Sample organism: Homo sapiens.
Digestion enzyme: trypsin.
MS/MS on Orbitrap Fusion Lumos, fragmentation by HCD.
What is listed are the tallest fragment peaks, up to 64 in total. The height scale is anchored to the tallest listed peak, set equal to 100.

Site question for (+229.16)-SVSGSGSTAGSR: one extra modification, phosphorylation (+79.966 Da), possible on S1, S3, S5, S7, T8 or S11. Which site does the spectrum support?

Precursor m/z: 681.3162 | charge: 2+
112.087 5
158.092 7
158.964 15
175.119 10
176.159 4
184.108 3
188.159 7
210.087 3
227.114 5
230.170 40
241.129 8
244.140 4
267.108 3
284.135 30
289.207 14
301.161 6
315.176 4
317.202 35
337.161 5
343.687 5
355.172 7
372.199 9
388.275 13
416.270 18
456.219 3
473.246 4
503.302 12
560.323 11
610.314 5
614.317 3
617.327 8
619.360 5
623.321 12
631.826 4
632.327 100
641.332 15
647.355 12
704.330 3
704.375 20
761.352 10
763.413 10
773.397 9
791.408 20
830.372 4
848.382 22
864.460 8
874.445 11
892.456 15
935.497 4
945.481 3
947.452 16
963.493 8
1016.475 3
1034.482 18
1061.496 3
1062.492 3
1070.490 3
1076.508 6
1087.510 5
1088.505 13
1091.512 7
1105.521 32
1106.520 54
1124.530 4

So it is S11: (+229.16)-SVSGSGSTAGS(+79.97)R. S11 accounts for b8 at 892.456 and b9 at 963.493, which T8 cannot do. The site that agrees with b7 at 791.408, b8 at 892.456 and b9 at 963.493 is S11 and not S7. S11 fits b6 at 704.375, b7 at 791.408 and b8 at 892.456; the alternative, S5, fails to.

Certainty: firm, 99%
Marked peaks: 112.087: Imm-R-NH3 | 158.092: y1-NH3 | 175.119: y1 | 230.170: tag ion | 244.140: y2-H3PO4 | 289.207: a1 | 301.161: y3-H3PO4 | 317.202: b1 | 372.199: y4-H3PO4 | 388.275: a2 | 416.270: b2 | 473.246: y5-H3PO4 | 503.302: b3 | 560.323: b4 | 619.360: a5 | 632.327: precursor-H3PO4²⁺ | 647.355: b5 | 704.330: y8-H3PO4 | 704.375: b6 | 761.352: y9-H3PO4 | 763.413: a7 | 773.397: b7-H2O | 791.408: b7 | 848.382: y10-H3PO4 | 864.460: a8 | 874.445: b8-H2O | 892.456: b8 | 935.497: a9 | 945.481: b9-H2O | 947.452: y11-H3PO4 | 963.493: b9